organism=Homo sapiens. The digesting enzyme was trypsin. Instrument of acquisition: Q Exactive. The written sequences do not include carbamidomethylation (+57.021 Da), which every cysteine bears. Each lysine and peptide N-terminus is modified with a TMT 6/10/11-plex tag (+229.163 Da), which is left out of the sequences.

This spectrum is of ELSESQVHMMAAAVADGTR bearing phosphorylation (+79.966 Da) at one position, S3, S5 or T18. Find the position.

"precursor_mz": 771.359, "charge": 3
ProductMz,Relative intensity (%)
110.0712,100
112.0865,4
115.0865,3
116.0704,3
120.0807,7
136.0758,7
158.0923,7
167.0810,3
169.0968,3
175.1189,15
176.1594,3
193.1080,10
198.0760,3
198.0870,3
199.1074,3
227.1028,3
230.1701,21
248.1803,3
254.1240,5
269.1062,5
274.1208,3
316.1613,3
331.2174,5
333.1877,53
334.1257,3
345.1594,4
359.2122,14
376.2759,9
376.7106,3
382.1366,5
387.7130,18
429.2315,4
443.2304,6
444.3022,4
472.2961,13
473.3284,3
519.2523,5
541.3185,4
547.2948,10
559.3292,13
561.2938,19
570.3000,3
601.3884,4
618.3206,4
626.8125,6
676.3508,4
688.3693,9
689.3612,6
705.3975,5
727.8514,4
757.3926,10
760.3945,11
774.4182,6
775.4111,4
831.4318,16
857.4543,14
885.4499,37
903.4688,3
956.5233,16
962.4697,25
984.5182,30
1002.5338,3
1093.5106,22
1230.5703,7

S5, not S3, is consistent with b3 at 559.3292 and b4 at 688.3693. A modification at S5 accounts for y3 at 333.1877, y10 at 962.4697 and y11 at 1093.5106, whereas one at T18 does not. S5 is the modified position, so the peptide reads ELSES(ph)QVHMMAAAVADGTR.

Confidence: 0.99
Ions assigned: imm(H) = 110.07, y3 = 333.19, b6-H3PO4 = 885.45, b7-H3PO4 = 984.52, y10 = 962.47, y11 = 1093.51, intact tag = 230.17, b8-H3PO4 2+ = 561.29, y9 = 831.43, y1 = 175.12, b1 = 359.21, b2 = 472.30, b3 = 559.33, y8 = 760.39, b5-H3PO4 = 757.39, b4 = 688.37, y1-NH3 = 158.09, y12 = 1230.57, b9-H3PO4 2+ = 626.81, y7 = 689.36, internal-HM = 269.11, a1 = 331.22, y5 = 519.25, internal-MAAA = 345.16, a2 = 444.30, b3-H2O = 541.32, b11-H3PO4 2+ = 727.85, imm(R-NH3) = 112.09, y6 = 618.32, y3-NH3 = 316.16, internal-MAA = 274.12, internal-MMA = 334.13